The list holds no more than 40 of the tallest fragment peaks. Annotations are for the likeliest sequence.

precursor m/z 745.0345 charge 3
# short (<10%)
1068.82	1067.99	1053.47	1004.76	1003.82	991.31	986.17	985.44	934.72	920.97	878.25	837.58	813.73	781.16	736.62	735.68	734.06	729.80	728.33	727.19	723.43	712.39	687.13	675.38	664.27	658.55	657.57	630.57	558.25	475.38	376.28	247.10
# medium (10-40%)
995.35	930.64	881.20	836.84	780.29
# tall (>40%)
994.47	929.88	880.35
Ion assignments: 630.57: y10²⁺ | 687.13: y11²⁺ +L | 780.29: y13²⁺ +AD | 836.84: y14²⁺ +L | 880.35: y15²⁺ +S | 929.88: y16²⁺ +V | 994.47: y17²⁺ +E | 1067.99: y18²⁺ +F | 247.10: b2 +VF | 376.28: b3 +E | 475.38: b4 +V | 675.38: b6 +SL | 985.44: y17-NH3²⁺ or y17-H2O²⁺
Ranking:
  VFEVSLADLQNDEDHAFRK (0.99)
Modified residues: none | Chemical formula: C98H149N27O33 | Calculated monoisotopic mass: 2232.0811 Da | Mass error: +0.3 ppm | Explained intensity: 63% | Cleavages seen: 8 of 18 | Protein: Small ribosomal subunit protein eS1 (SELMODRAFT_160008, D8SVC4) | Position in protein: 65-83 | Observed mass: 2232.082 Da

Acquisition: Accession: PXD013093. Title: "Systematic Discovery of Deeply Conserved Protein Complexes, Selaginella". The sample was obtained from Selaginella moellendorffii. Recorded for this sample: run type: fraction series; material: green tissue; extract: native protein extract, size exclusion chromatography; fraction: SEC fraction 05. Protease for the digest: trypsin. The instrument used was Orbitrap Fusion Lumos. Low-resolution MS/MS; allow 0.5 m/z on fragment masses.